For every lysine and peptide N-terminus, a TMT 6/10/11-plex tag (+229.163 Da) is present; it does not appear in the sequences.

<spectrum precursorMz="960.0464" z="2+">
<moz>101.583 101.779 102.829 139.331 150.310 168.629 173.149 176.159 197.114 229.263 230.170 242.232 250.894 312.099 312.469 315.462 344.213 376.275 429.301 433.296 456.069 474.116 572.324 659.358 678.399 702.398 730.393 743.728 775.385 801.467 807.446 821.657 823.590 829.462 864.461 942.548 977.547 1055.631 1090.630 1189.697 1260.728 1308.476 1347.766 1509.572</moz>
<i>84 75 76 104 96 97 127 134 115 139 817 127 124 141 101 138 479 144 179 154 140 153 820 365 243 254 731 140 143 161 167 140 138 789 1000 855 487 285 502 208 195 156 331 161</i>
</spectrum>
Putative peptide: NLDSAVLIGETGSGK 99%
Elemental formula: C77[13C]8H145N19[15N]2O28 | Backbone bonds with an ion: 11 of 14 | Residues whose order the peaks leave open: L2-D3, T11-S13
Fragment ions:
| m/z | ion |
|---|---|
| 230.170 | tag ion |
| 344.213 | b1 |
| 376.275 | y1 |
| 429.301 | a2 |
| 433.296 | y2 |
| 572.324 | b3 |
| 659.358 | b4 |
| 678.399 | y5 |
| 702.398 | a5 |
| 730.393 | b5 |
| 801.467 | a6 |
| 807.446 | y6 |
| 829.462 | b6 |
| 864.461 | y7 |
| 942.548 | b7 |
| 977.547 | y8 |
| 1055.631 | b8 |
| 1090.630 | y9 |
| 1189.697 | y10 |
| 1260.728 | y11 |
| 1347.766 | y12 |

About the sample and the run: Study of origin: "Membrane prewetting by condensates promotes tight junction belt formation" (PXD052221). Taxon: Canis lupus familiaris. Recorded for this sample: strain: MDCK-II. Proteins were cut into peptides with trypsin. MS used: Orbitrap Fusion Lumos.